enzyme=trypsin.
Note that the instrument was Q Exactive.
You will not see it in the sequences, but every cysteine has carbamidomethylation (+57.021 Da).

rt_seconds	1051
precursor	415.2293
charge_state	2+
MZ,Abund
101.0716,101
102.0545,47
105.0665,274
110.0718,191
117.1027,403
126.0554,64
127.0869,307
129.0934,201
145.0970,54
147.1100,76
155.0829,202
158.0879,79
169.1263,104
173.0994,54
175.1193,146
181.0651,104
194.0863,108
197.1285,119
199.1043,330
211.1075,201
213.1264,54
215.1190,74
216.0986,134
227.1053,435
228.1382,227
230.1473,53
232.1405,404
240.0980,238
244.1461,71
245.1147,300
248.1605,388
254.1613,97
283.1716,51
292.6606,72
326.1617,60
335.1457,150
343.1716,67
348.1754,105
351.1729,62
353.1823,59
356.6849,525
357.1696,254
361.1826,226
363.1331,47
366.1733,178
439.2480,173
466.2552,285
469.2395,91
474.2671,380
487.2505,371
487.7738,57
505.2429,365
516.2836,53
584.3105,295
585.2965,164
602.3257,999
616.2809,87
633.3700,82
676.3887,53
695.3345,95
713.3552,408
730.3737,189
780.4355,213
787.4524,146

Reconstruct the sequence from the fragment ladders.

The precursor ion (m/z 415.2293, charge 2+) has a neutral mass of 828.444 Da.

y ions, from the C-terminus, starting at water plus a proton (19.018):
y1 175.1193: +156.1015 = R
y2 232.1405: +57.0212 = G
y3 361.1826: +129.0421 = E
y4 474.2671: +113.0845 = L/I
y5 602.3257: +128.0586 = Q
Gap between the last y ion and the whole peptide (MH+): 227.13 = possibly A + R, or L/I + N, or Q + V (order not shown)

Together the steps give <227.13>QLEGR, with each open stretch written as its mass. Any L could be I.

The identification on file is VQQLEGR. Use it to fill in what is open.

VQ weighs 227.127, for the gap of 227.13.
Whole peptide: calculated 828.445 Da, measured 828.444.

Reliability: high
Annotated peaks: 101.0716 [immonium Q]; 102.0545 [immonium E]; 175.1193 [y1]; 211.1075 [b2-17]; 232.1405 [y2]; 292.6606 [y5-18^2]; 343.1716 [y3-18]; 361.1826 [y3]; 474.2671 [y4]; 584.3105 [y5-18]; 585.2965 [y5-17]; 602.3257 [y5]; 713.3552 [y6-17]